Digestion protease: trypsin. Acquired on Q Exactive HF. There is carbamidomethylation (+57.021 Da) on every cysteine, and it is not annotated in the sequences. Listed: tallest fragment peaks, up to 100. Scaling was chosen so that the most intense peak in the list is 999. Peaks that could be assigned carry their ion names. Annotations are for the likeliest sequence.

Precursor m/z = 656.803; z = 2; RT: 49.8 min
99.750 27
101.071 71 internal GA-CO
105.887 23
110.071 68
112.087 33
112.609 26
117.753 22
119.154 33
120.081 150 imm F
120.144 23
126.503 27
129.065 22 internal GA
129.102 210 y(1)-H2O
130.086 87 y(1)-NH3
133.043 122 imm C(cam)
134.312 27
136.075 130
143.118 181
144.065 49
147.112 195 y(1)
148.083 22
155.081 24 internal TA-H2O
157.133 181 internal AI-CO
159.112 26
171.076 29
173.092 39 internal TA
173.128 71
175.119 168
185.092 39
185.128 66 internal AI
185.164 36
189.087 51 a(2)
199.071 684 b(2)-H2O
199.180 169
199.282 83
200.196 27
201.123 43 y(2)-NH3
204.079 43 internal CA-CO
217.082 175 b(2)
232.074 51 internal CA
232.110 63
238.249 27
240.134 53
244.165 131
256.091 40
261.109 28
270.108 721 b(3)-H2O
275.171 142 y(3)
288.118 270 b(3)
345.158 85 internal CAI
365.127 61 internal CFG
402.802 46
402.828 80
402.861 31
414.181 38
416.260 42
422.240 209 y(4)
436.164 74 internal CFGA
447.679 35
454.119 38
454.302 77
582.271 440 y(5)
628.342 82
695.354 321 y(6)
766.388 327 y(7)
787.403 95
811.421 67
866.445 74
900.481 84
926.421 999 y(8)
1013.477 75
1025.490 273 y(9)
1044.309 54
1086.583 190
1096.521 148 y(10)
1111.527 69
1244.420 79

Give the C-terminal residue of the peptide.
Lysine, K.

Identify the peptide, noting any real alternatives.
DTAVCAICFGAK
Certainty: very strong, 99%
Close rivals: none

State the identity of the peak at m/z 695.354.
The peak at m/z 695.354 is the ion y(6), which here means the last 6 residues (ICFGAK), charge 1+.

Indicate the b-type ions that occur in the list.
b2 and b3.

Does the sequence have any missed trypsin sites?
No, none.

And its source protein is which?
PUA domain-containing protein (A0A5K4EFY9), residues 287 to 298; the same sequence is also encoded elsewhere (other genes: 1).